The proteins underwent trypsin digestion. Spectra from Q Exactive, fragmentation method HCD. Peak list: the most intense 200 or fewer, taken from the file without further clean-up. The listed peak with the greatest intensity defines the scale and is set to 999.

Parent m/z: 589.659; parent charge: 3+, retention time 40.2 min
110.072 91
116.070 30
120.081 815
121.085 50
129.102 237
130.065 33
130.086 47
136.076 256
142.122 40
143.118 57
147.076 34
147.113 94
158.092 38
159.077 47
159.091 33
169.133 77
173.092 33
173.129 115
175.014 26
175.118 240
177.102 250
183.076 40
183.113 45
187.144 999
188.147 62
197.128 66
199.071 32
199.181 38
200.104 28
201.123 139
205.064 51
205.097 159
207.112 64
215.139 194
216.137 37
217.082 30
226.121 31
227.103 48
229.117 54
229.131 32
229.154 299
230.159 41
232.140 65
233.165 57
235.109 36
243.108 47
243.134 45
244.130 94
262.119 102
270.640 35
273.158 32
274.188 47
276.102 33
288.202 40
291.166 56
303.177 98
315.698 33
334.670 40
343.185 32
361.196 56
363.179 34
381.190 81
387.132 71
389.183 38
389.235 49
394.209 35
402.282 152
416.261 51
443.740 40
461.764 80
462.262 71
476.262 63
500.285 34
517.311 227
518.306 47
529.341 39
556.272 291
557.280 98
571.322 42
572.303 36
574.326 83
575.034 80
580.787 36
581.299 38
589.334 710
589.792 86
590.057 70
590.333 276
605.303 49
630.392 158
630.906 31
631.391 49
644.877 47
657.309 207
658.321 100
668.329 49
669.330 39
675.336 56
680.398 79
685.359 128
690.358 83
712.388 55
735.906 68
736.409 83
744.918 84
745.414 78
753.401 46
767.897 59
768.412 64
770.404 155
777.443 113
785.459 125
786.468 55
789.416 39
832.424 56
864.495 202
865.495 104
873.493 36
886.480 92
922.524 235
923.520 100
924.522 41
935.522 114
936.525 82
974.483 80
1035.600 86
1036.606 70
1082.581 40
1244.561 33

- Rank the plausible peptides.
  TIEAGM[+15.9949]IIHQQLLAGR
ID confidence: confident

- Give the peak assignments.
  a2	187.144
y1	175.118
y8	922.524
b2	215.139
y7	785.459
y8+i	923.520
y3	303.177
H immonium	110.072
y9	1035.600
y8^2	461.764
y13-64^2	680.398
y8^2+i	462.262
y9+i	1036.606
b2-18	197.128
y2	232.140
b14^2	768.412
a2+i	188.147
y13^2	712.388
y7+i	786.468
y4	416.261
y9^2	518.306
y8+2i	924.522
y5	529.341
y1-17	158.092
internal AGM[+15.9949]I	389.183
internal AGM[+15.9949]	276.102

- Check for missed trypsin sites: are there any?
  The peptide contains none.